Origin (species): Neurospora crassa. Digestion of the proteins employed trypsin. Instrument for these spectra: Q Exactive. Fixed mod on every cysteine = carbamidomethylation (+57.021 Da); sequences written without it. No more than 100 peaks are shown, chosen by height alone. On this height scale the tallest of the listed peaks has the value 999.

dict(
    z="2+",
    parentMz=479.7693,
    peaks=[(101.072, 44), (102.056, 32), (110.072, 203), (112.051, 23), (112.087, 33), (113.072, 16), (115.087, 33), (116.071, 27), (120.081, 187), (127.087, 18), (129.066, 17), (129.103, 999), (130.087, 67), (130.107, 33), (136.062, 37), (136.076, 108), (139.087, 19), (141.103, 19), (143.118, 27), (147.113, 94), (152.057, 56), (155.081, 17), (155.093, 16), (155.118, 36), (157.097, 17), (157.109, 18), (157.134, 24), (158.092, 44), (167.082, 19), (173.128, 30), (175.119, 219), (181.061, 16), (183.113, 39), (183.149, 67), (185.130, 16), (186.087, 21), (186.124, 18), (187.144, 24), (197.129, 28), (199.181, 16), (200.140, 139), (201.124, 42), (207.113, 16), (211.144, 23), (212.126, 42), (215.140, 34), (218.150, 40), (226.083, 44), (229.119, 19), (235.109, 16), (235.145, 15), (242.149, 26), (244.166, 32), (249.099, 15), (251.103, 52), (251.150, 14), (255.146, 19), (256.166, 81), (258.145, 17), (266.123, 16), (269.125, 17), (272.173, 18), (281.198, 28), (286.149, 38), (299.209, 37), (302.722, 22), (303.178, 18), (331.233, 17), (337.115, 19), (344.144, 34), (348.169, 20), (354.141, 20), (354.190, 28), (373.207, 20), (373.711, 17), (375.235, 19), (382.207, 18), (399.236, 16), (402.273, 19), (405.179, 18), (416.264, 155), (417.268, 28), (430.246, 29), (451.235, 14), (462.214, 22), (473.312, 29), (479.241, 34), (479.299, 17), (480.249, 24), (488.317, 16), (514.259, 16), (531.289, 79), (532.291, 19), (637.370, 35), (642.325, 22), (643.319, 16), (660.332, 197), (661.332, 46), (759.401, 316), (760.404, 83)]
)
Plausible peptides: {"AKVEDLQR": "99%"}
Chemical formula: C40H71N13O14
Bond coverage: 6 of 7
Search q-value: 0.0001
Protein match: 60S ribosomal protein L36 (NCU03302, Q7SEP1)
Observed mass: 957.524 Da
Peak identities:
  101.07 Imm-Q
  102.06 Imm-E
  112.09 Imm-R-NH3
  157.11 y1-H2O
  158.09 y1-NH3
  175.12 y1
  183.11 b2-NH3
  200.14 b2
  281.20 b3-H2O
  286.15 y2-NH3
  299.21 b3
  303.18 y2
  344.14 VED internal
  399.24 y3-NH3
  416.26 y3
  417.27 y3 isotope
  514.26 y4-NH3
  531.29 y4
  532.29 y4 isotope
  642.33 y5-H2O
  660.33 y5
  661.33 y5 isotope
  759.40 y6
  760.40 y6 isotope